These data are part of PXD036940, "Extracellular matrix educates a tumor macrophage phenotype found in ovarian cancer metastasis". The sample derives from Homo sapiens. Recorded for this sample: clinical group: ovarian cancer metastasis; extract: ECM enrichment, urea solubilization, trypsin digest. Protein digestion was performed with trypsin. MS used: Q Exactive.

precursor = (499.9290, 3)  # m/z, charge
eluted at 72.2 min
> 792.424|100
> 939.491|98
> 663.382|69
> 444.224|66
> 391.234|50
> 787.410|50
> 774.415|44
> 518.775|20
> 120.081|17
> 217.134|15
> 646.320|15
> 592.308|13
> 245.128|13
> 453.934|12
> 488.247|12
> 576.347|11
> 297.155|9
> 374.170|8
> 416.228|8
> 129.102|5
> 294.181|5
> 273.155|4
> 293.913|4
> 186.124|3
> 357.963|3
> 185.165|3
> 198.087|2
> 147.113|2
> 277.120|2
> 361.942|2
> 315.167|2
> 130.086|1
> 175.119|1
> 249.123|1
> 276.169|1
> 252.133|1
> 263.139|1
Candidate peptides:
- QSVFPFESGKPFK, probability 99%
Mods: none
Monoisotopic mass: 1496.7664 Da
Explained intensity: 86%
Organism: Homo sapiens
Fragment annotation:
> 792.424|100 y7
> 939.491|98 y8
> 663.382|69 y6
> 444.224|66 b4-H2O
> 391.234|50 y3
> 787.410|50 n/a
> 774.415|44 y7-H2O
> 518.775|20 y9++
> 120.081|17 imm(F)
> 217.134|15 int FP-CO
> 646.320|15 int PFESGK
> 592.308|13 y10++
> 245.128|13 int FP
> 453.934|12 n/a
> 488.247|12 n/a
> 576.347|11 y5
> 297.155|9 b3-H2O
> 374.170|8 int PFE
> 416.228|8 n/a
> 129.102|5 y1-H2O
> 294.181|5 y2
> 273.155|4 int SGK
> 293.913|4 n/a
> 186.124|3 int GK
> 357.963|3 n/a
> 185.165|3 n/a
> 198.087|2 b2-H2O
> 147.113|2 y1
> 277.120|2 int FE
> 361.942|2 n/a
> 315.167|2 b3
> 130.086|1 y1-NH3
> 175.119|1 n/a
> 249.123|1 int FE-CO
> 276.169|1 y2-H2O
> 252.133|1 n/a
> 263.139|1 n/a